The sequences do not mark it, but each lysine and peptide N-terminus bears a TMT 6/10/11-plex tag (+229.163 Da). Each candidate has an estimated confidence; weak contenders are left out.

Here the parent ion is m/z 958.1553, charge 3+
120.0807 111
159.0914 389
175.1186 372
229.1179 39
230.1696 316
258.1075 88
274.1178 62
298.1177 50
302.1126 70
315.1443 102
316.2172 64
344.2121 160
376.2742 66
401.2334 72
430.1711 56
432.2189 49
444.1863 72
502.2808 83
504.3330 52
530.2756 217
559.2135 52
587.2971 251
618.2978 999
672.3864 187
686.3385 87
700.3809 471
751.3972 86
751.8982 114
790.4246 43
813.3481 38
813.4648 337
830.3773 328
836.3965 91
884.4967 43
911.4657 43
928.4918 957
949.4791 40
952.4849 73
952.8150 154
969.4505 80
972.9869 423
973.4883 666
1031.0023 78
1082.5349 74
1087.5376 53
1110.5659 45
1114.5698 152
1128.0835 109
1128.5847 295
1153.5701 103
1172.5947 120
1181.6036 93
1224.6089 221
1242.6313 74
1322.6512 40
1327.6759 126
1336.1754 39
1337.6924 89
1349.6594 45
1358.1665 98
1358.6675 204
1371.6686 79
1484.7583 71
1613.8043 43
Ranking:
* NGEGLIDWQEFIAALRPDWQER: 99%
Mods: only the fixed ones | Chemical formula: C127[13C]4H195N34[15N]O38 | Error: -2.3 ppm | Bond coverage: 14 of 21 | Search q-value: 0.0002 | Source protein: Short stop, isoform H (shot, A1Z9J3) | Protein's organism: Drosophila melanogaster | Observed mass: 2871.444 Da | Residues the ladder does not order: F11-R16, P17-D18, Q20-E21
Peak identities:
- 618.2978: y4
- 928.4918: b7
- 973.4883: y15++ isotope
- 700.3809: b5
- 972.9869: y15++
- 159.0914: imm W
- 175.1186: y1
- 813.4648: b6
- 830.3773: y6
- 230.1696: intact tag
- 587.2971: b4
- 1224.6089: b9-H2O
- 530.2756: b3
- 672.3864: a5
- 344.2121: b1
- 952.8150: precursor-NH3+++ isotope
- 1114.5698: b8
- 751.8982: y12++ isotope
- 120.0807: imm F
- 1128.0835: b18++
- 1153.5701: y9-NH3
- 315.1443: int WQ
- 1337.6924: y11-NH3
- 258.1075: int QE
- 751.3972: y12++
- 502.2808: a3
- 969.4505: y7-NH3
- 1371.6686: b10
- 1242.6313: b9
- 1082.5349: y8-NH3
- 952.4849: precursor-NH3+++
- 401.2334: b2
- 444.1863: int WQE
- 1484.7583: y12-NH3
- 302.1126: int DW
- 316.2172: a1
- 274.1178: int DW-CO
- 430.1711: int DWQ
- 559.2135: int DWQE
- 432.2189: y3
- 1613.8043: b12-H2O
- 911.4657: b7-NH3
- 229.1179: int ID
- 813.3481: y6-NH3

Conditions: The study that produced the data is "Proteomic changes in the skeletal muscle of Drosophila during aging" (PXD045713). The origin of the sample is Drosophila melanogaster. Experimental condition: run type: fraction series; strain: w1118; material: thorax (skeletal muscle), male; mixed conditions: age 1 week and 8 weeks; fraction: 2. The digesting enzyme was trypsin. Instrument and fragmentation method: Orbitrap Fusion, HCD.